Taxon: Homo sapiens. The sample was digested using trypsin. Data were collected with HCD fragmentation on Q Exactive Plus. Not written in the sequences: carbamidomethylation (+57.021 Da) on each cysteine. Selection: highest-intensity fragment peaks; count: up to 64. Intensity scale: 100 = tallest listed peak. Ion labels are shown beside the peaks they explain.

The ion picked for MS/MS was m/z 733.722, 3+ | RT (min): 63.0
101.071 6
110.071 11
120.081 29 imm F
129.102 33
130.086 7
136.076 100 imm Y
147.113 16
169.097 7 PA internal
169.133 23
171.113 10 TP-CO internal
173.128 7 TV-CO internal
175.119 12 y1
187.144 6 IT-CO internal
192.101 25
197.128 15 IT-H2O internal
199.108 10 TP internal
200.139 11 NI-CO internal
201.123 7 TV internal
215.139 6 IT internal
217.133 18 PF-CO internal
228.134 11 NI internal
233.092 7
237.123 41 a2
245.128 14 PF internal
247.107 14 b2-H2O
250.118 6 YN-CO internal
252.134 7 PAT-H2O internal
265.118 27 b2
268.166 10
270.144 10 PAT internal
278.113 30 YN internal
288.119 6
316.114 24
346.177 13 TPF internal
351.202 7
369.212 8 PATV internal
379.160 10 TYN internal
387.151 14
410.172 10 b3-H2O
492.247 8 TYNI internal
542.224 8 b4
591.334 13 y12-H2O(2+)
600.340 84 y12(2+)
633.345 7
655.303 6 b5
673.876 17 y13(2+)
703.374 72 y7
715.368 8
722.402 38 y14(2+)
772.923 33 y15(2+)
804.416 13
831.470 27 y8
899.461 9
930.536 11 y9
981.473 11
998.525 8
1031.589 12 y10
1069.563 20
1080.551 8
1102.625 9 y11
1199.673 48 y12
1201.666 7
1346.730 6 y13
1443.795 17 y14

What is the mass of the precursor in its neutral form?
It comes to 2198.144 Da, via (m/z − 1.00728) × 3.

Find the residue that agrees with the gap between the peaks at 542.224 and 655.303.
The observed gap, 113.079, agrees with the residue mass of leucine or isoleucine (L/I), 113.084.

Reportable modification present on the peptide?
Nope.

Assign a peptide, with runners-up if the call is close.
{"YTYNITPFPATVKPTSVSGR": 0.99}

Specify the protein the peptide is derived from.
TBC1 domain family member 30 (TBC1D30, Q9Y2I9), residues 529 to 548.

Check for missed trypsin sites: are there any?
No missed cleavages.

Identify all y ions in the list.
y1, y7, y8, y9, y10, y11, y12, y13, y14 and y15.